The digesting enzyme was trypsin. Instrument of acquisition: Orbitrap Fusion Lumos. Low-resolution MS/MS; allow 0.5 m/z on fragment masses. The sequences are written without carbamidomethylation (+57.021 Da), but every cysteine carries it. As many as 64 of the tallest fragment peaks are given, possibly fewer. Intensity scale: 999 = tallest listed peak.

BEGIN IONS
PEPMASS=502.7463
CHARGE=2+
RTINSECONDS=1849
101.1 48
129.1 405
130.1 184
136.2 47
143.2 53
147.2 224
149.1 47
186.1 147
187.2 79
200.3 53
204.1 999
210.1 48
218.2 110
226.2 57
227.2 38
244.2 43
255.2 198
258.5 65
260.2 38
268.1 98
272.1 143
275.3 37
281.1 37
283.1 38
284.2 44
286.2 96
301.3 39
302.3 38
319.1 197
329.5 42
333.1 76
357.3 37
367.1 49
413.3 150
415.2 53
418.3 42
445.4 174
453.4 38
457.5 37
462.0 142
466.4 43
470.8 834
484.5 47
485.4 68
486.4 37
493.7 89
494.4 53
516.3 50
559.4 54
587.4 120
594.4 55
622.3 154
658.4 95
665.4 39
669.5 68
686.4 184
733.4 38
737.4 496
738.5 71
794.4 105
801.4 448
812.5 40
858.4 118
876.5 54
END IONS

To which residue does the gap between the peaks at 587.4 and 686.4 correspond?
The difference is 99.0, which corresponds to valine (V), residue mass 99.1.

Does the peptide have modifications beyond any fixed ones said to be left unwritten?
Yes, report oxidation on M4.

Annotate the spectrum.
147.2 y1+, 204.1 y2+, 319.1 y3+, 418.3 y4+, 733.4 y7+, 445.4 y8++, 272.1 b2+, 516.3 b4+, 587.4 b5+, 686.4 b6+, 801.4 b7+, 858.4 b8+, 129.1 y1-H2O+, 186.1 y2-H2O+, 301.3 y3-H2O+, 255.2 b2-NH3+, 244.2 a2+, 658.4 a6+, 493.7 precursor-H2O++

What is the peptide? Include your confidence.
DRPM[+15.9949]AVDGK 0.99